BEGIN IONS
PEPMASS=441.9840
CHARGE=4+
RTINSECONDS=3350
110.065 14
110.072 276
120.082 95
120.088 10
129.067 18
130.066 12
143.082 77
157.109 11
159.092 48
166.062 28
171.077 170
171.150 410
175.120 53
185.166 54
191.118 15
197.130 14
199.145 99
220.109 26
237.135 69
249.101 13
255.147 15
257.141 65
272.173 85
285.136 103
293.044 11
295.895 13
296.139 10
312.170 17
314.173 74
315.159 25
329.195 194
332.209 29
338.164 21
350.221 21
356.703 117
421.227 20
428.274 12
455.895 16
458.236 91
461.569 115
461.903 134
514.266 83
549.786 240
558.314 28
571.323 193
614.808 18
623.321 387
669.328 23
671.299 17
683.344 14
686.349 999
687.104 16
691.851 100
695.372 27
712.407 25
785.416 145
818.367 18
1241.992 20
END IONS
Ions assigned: y1 +R 175.120; y2 +P 272.173; y3 +R 428.274; y5 +HF 712.407; y5++ 356.703; y6++ +E 421.227; y7++ +W 514.266; y8++ +A 549.786; y9++ +F 623.321; y10++ +H 691.851; y10+++ 461.569; b1 +[Acetyl]-Q 171.077; b10++ 669.328; y1-H2O 157.109; y2-NH3 255.147; y4-NH3 558.314; y5-NH3 695.372; y9-NH3++ 614.808; y10-NH3++ 683.344; a1 143.082; int(VH) 237.135; int(HF-CO) 257.141; int(HF) 285.136; int(LVH) 350.221; H immonium 110.072; F immonium 120.082; W immonium 159.092; y10+++ 13C 461.903
Shortlist: {"[Acetyl]-QLVHFAWEHFRPR": 0.99}
Chemical formula: C84H117N25O18
Theoretical neutral mass: 1763.9008 Da
Matched intensity: 48%
Backbone bonds with an ion: 10 of 12
Source protein: Opioid growth factor receptor (OGFR, Q9NZT2)
Neutral mass: 1763.907 Da

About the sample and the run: The sample comes from Homo sapiens. Digested with trypsin. Fragmentation type: HCD.